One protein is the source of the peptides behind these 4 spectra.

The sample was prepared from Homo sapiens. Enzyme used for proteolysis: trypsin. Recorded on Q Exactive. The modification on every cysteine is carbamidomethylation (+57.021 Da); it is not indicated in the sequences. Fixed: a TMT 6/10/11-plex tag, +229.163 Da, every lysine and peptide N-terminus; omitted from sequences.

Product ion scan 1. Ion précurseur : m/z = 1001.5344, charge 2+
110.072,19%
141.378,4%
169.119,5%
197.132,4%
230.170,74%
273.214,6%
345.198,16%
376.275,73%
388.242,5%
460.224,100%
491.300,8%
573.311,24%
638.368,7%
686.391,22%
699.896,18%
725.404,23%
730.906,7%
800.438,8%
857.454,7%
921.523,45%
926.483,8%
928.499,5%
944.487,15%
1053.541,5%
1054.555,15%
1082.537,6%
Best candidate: DDILNGSHPVSFDK
P(correct): 99%
Fragment assignments:
ion	m/z
imm H	110.07
cleaved tag	230.17
b1	345.20
y1	376.28
b2	460.22
y2	491.30
b3	573.31
y3	638.37
b4	686.39
y4	725.40
b5	800.44
b6	857.45
y6	921.52
b7-H2O	926.48
b7	944.49

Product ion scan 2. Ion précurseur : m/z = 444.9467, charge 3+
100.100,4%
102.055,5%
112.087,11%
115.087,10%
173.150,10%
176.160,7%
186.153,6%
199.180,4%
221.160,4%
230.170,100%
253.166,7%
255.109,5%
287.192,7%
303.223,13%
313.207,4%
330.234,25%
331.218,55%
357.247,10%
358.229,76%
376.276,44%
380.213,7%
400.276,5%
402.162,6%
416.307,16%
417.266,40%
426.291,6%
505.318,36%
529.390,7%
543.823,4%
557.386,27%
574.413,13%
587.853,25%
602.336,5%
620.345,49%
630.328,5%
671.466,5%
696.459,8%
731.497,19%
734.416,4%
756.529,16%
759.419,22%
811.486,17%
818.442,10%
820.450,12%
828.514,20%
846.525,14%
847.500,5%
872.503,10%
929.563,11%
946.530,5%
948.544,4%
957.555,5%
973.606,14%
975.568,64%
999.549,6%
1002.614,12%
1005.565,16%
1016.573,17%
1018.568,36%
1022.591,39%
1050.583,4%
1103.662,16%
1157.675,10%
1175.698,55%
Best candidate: TLLRDEK
P(correct): 99%
Fragment assignments:
ion	m/z
imm E	102.06
imm R-NH3	112.09
cleaved tag	230.17
y2^2	253.17
a1	303.22
b1	331.22
b4^2	357.25
y1	376.28
y4-NH3^2	380.21
a2	416.31
b2-H2O	426.29
y2	505.32
a3	529.39
b3	557.39
y3-H2O	602.34
y3	620.35
b4-NH3	696.46
y4-NH3	759.42
b5-NH3	811.49
b5	828.51
y5-NH3	872.50
a6	929.56
b6	957.56
y6	1002.61

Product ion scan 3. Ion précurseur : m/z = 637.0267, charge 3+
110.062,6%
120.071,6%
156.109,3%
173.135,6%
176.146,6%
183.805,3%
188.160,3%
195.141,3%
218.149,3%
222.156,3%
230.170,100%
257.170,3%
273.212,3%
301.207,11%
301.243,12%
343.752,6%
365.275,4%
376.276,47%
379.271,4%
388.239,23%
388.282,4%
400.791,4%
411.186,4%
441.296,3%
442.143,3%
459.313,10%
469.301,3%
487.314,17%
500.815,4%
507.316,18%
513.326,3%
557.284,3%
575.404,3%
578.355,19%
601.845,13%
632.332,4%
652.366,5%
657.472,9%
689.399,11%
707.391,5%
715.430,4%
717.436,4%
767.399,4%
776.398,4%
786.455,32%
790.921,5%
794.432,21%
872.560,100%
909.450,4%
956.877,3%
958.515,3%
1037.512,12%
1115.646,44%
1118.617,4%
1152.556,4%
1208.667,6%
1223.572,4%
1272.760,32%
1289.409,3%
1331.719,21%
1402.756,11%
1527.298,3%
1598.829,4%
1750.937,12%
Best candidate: VKADQDSEAMK
P(correct): 99%
Fragment assignments:
ion	m/z
cleaved tag	230.17
a1	301.24
b2^2	343.75
y1	376.28
b3^2	379.27
b5^2	500.82
y2	507.32
y3	578.36
b7^2	601.85
y4	707.39
b10^2	767.40
y10^2	790.92
y5	794.43
b4	872.56
y6	909.45
y7	1037.51
b6	1115.65
y9	1223.57
b8	1331.72
b9	1402.76

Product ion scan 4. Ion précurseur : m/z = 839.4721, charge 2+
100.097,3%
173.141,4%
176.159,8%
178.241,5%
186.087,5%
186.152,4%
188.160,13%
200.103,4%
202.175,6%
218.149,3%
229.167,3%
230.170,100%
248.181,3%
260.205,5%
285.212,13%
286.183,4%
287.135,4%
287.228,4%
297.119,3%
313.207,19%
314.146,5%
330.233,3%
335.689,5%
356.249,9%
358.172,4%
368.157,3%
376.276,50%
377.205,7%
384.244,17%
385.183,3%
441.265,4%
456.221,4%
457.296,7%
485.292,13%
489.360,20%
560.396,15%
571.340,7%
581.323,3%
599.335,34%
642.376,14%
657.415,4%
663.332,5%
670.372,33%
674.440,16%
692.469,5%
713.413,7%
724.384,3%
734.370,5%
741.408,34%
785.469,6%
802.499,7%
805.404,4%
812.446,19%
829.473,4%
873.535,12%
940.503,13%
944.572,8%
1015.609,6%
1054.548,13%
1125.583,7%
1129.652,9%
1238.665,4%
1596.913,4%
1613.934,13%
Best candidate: M(ox)ATNAAAQNAIK
P(correct): 99%
Fragment assignments:
ion	m/z
cleaved tag	230.17
internal ATN	287.14
internal AQN	314.15
internal ATNA	358.17
y1	376.28
b1	377.21
b2-CH4SO	384.24
internal AAQN	385.18
b3-CH4SO	485.29
y2	489.36
y3	560.40
b4-CH4SO	599.34
y4-NH3	657.42
b4	663.33
b5-CH4SO	670.37
y4	674.44
b5	734.37
b6-CH4SO	741.41
y5-NH3	785.47
y5	802.50
b6	805.40
b7-CH4SO	812.45
y6	873.54
b8-CH4SO	940.50
y7	944.57
y8	1015.61
b9-CH4SO	1054.55
b10-CH4SO	1125.58
y9	1129.65
b11-CH4SO	1238.67

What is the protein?
Talin-1 (TLN1, Q9Y490).